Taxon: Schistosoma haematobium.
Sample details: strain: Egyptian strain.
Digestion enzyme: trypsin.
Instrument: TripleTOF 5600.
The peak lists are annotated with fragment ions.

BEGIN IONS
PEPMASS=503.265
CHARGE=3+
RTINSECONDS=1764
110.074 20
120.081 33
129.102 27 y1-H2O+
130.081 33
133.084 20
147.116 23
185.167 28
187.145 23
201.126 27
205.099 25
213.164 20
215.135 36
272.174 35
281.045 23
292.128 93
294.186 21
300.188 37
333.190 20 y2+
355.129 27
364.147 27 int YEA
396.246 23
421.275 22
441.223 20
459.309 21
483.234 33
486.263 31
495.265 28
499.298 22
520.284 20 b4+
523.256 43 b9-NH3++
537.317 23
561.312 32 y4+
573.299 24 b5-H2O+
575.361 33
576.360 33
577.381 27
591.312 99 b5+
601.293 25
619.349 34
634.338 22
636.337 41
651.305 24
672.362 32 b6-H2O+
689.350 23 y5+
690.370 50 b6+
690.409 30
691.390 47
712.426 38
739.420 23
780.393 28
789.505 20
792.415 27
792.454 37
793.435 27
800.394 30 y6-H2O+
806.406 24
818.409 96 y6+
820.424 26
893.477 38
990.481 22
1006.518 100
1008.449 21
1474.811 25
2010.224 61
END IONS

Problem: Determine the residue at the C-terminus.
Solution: It is lysine (K).

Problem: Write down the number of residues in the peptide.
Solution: Length: 12 residues.

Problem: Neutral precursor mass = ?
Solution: By the relation M = (m/z − 1.00728) × 3, M is 1506.773 Da.

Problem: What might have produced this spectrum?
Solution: KVYEAVEQDLWK (high)

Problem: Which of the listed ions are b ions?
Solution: b4, b5 and b6.

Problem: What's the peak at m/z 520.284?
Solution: The peak at m/z 520.284 is assigned to b4+, which represents the first 4 residues (KVYE), charge 1+.

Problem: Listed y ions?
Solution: y2, y4, y5 and y6.

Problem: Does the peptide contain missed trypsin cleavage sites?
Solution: 1, C-terminal to K1.